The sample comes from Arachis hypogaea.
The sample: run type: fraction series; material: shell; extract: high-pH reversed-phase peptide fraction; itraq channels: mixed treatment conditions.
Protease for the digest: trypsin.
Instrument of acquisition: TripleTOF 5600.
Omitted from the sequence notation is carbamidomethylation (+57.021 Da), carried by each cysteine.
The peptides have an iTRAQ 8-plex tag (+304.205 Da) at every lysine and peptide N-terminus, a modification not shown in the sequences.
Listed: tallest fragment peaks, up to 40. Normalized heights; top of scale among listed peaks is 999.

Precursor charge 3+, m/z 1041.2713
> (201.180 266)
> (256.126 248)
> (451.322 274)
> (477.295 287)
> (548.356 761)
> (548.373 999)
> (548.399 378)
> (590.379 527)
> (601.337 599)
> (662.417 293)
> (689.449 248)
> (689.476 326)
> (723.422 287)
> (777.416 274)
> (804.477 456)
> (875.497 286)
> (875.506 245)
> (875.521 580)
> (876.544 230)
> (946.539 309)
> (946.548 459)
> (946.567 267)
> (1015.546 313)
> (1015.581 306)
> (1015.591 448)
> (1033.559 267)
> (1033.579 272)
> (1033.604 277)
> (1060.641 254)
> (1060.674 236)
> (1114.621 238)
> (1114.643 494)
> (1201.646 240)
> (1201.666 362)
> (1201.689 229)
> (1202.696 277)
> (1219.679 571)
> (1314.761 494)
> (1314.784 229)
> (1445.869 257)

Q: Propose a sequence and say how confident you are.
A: TALVDAASVSLLLTTTEAAIVDNPK, 0.99

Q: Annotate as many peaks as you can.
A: y1 at 451.32; b2 at 477.30; y2 at 548.37; b3 at 590.38; y3 at 662.42; b4 at 689.45; b5 at 804.48; b6 at 875.52; b7 at 946.55; b8-H2O at 1015.58; b8 at 1033.58; y7 at 1060.64; b9-H2O at 1114.64; b10-H2O at 1201.67; b10 at 1219.68; b11-H2O at 1314.76; b12 at 1445.87

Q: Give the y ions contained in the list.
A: y1, y2, y3 and y7.